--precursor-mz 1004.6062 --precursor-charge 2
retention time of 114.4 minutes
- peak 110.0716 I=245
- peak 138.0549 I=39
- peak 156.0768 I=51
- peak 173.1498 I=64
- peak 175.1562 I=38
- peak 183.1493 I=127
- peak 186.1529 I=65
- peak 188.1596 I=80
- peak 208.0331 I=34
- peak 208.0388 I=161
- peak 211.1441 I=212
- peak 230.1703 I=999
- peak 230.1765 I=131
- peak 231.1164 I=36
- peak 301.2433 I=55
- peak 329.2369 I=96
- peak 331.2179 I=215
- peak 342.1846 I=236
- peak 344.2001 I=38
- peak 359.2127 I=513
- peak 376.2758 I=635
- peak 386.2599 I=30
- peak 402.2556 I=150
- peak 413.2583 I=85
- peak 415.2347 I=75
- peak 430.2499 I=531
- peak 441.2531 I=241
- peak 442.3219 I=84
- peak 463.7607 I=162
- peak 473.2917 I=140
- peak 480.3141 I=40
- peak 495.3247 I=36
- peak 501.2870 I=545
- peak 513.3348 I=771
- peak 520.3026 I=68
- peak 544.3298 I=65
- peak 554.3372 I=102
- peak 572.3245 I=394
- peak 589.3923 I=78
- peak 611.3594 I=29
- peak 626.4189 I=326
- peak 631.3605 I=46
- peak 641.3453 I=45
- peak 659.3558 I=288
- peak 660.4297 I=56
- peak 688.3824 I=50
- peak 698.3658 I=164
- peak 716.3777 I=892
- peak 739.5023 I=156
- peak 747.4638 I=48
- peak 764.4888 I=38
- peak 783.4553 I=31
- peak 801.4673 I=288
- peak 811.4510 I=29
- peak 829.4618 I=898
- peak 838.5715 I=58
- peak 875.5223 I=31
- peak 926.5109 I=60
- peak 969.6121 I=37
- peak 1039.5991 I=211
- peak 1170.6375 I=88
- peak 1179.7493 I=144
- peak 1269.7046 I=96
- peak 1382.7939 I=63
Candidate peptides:
* [TMT6plex]-EAAASGLPLMVIIHK[TMT6plex] (0.99)
Modifications: a TMT 6/10/11-plex tag on the N-terminus and a TMT 6/10/11-plex tag on K15; Formula: C86[13C]8H160N20[15N]2O23S; Intensity explained: 86%; Bonds covered: 14 of 14; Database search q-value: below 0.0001; Protein match: Thioredoxin domain-containing protein 12 (TXNDC12, O95881); Protein positions: 49-63; Protein's organism: Homo sapiens; Residues whose order the peaks leave open: none
Labelled peaks:
110.07	immonium H
183.15	LP-CO internal
211.14	LP internal
230.17	whole tag
231.12	MV internal
331.22	a1
342.18	PLM internal
344.20	LMV internal
359.21	b1
376.28	y1
402.26	a2
430.25	b2
441.25	PLMV internal
473.29	a3
495.32	y2-H2O
501.29	b3
513.33	y2
544.33	a4
554.34	PLMVI internal
572.32	b4
626.42	y3
631.36	a5
641.35	b5-H2O
659.36	b5
688.38	a6
698.37	b6-H2O
716.38	b6
739.50	y4
801.47	a7
811.45	b7-H2O
829.46	b7
838.57	y5
926.51	b8
969.61	y6
1039.60	b9
1170.64	b10
1179.75	y8
1269.70	b11
1382.79	b12

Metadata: Species of origin: Homo sapiens. Recorded for this sample: run type: fraction series; material: cells; fraction: 7. Peptides were generated by digestion with trypsin. Peptides were fragmented with HCD and the spectra were recorded on Q Exactive HF.